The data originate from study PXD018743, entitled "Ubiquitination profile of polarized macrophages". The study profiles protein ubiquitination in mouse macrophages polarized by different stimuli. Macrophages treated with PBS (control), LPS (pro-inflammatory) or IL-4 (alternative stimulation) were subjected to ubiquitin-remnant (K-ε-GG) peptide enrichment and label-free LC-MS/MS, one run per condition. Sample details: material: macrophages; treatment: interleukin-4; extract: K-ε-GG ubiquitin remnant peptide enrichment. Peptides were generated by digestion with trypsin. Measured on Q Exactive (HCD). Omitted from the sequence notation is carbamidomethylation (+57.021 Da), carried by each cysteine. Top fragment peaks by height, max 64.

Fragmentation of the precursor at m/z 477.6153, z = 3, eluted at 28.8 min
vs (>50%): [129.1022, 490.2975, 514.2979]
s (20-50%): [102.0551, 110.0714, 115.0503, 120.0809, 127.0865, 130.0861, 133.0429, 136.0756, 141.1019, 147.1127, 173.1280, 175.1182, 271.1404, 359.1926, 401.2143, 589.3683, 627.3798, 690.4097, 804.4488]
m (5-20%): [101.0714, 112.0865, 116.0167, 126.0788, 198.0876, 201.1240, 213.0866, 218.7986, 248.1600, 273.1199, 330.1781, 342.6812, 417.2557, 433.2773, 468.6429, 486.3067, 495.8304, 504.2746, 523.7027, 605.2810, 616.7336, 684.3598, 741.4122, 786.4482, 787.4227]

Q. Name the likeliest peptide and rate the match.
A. KGSGAILNTVK(+114.04)TK
Assignment confidence: 99%

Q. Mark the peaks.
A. y1 at 147.1127, y2 at 248.1600, y3 at 490.2975, y4 at 589.3683, y5 at 690.4097, y6 at 804.4488, b4 at 330.1781, b5 at 401.2143, b6 at 514.2979, b7 at 627.3798, b8 at 741.4122, y1-H2O at 129.1022, y1-NH3 at 130.0861, y6-H2O at 786.4482, y6-NH3 at 787.4227, internal TV-CO at 173.1280, internal TV at 201.1240, internal GSGA at 273.1199

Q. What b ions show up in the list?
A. b4, b5, b6, b7 and b8.

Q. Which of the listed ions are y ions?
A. y1, y2, y3, y4, y5 and y6.

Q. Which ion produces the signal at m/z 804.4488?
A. Ion: y6. m/z: 804.4488. Corresponds to the last 6 residues (NTVKTK), charge 1+.